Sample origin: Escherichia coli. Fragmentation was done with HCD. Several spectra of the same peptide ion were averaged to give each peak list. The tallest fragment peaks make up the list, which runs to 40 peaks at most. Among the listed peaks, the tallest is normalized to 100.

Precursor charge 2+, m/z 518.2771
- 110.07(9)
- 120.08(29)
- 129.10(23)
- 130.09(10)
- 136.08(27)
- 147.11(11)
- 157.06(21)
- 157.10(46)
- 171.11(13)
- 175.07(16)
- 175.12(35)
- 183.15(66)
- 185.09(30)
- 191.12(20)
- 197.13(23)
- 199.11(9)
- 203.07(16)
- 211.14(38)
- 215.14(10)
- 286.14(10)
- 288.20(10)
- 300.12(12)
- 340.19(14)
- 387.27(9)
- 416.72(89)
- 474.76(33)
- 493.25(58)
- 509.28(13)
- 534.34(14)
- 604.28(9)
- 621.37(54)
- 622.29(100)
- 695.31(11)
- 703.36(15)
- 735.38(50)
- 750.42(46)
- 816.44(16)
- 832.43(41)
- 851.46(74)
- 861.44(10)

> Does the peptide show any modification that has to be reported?
No, none to report.

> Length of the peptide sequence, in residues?
Its length is 9 residues.

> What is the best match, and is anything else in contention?
* SPTESFVIR 99%

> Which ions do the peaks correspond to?
175.12 → y1
288.20 → y2
387.27 → y3
534.34 → y4
621.37 → y5
750.42 → y6
851.46 → y7
474.76 → y8^2
185.09 → b2
286.14 → b3
861.44 → b8
157.10 → a2
120.08 → imm F

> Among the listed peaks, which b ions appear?
b2, b3 and b8.

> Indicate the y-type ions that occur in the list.
y1, y2, y3, y4, y5, y6, y7 and y8.